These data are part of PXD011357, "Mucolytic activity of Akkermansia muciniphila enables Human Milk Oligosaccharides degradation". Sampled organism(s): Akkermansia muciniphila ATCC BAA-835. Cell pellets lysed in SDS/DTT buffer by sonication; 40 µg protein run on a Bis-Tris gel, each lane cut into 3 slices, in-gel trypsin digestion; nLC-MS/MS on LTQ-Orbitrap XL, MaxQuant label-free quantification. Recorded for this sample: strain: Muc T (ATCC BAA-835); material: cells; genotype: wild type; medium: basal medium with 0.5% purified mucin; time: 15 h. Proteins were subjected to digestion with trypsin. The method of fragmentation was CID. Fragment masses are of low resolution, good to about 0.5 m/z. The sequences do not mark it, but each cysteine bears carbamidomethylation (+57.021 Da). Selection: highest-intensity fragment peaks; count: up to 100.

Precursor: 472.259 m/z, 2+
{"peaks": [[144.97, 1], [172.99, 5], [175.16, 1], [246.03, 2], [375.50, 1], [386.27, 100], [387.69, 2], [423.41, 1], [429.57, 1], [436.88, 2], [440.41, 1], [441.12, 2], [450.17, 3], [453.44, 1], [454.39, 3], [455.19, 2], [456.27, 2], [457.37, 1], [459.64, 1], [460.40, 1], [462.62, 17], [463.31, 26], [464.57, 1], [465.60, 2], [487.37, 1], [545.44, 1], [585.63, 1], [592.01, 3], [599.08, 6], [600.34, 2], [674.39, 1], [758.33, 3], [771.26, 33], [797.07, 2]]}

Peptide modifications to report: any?
Nope.

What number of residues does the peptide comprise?
Length: 9 residues.

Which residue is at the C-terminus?
Lysine, K.

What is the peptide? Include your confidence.
ATPEGELVK
Confidence in the match: confident

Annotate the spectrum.
- 246.03: y2
- 771.26: y7
- 386.27: y7^2+
- 172.99: b2
- 456.27: b5
- 463.31: precursor-H2O^2+
- 457.37: b5 isotope

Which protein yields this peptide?
Beta-lactamase domain protein (Amuc_1883, B2UN86), residues 369 to 377.

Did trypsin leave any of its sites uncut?
None present.

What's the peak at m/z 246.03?
What appears at m/z 246.03 is y2, namely the last 2 residues (VK), charge 1+.